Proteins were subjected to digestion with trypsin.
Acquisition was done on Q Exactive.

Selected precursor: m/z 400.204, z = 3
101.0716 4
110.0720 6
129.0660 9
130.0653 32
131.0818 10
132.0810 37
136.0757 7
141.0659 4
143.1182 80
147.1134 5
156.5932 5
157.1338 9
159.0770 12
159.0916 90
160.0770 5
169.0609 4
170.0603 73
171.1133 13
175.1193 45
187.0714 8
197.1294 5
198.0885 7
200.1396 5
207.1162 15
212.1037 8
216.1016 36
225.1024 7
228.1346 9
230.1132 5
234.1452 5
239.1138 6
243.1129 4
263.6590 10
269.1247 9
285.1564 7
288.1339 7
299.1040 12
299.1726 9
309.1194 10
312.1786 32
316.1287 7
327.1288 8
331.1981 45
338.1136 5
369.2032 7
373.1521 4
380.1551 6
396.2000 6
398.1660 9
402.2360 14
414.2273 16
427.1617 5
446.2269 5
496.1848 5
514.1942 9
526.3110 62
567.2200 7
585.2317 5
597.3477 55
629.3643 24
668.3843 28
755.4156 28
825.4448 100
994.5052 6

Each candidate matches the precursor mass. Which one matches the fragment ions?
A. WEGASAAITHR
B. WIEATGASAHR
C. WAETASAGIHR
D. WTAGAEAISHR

Option A: WEGASAAITHR.

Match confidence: secure
Fragment annotation:
110.0720: immonium H
156.5932: y2++
159.0916: immonium W
175.1193: y1
207.1162: y3++
212.1037: internal ASA-H2O
230.1132: internal ASA
263.6590: y4++
288.1339: a2
312.1786: y2
316.1287: b2
369.2032: y7-H2O++
373.1521: b3
396.2000: y3-NH3
526.3110: y4
597.3477: y5
668.3843: y6
755.4156: y7
994.5052: y10-H2O